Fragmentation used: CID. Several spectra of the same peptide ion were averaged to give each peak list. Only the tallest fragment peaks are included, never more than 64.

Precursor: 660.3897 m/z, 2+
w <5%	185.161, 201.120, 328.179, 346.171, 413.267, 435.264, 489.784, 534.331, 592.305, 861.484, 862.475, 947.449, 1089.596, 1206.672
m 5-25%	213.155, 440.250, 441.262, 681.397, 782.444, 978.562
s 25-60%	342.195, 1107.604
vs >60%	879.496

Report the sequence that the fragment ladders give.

At charge 2+, a precursor m/z of 660.3897 gives a neutral mass of 1318.765 Da.

The y ions, taken from the C-terminus, build up from water plus a proton (19.018):
y? 435.264: +416.246 = a stretch that the mass alone does not identify
y? 534.331: +99.067 = V
y? 681.397: +147.066 = F
y? 782.444: +101.047 = T
y? 879.496: +97.052 = P
y? 978.562: +99.066 = V
y? 1107.604: +129.042 = E
y? 1206.672: +99.068 = V
The gap from the last y ion to the whole peptide (MH+) is 113.10, which corresponds to L/I

b series from the N-terminal end, starting value H+ (1.007):
b2 213.155: +212.148 = maybe L/I + V; order not shown
b3 342.195: +129.040 = E
b4 441.262: +99.067 = V

Together the steps give LVEVPTFV[416.246 Da], with each open stretch written as its mass. I and L are not distinguished.

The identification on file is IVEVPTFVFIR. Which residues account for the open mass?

416.246 = FIR (calculated 416.254)
The peptide's calculated mass is 1318.765 Da.

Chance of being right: 99%
Explained peaks:
a2 185.161
b2 213.155
VEV internal 328.179
b3 342.195
PTF internal 346.171
a4 413.267
y3 435.264
y7²⁺ 440.250
b4 441.262
y8²⁺ 489.784
y4 534.331
PTFVF internal 592.305
y5 681.397
y6 782.444
y7-H2O 861.484
y7-NH3 862.475
y7 879.496
y8 978.562
y9-H2O 1089.596
y9 1107.604
y10 1206.672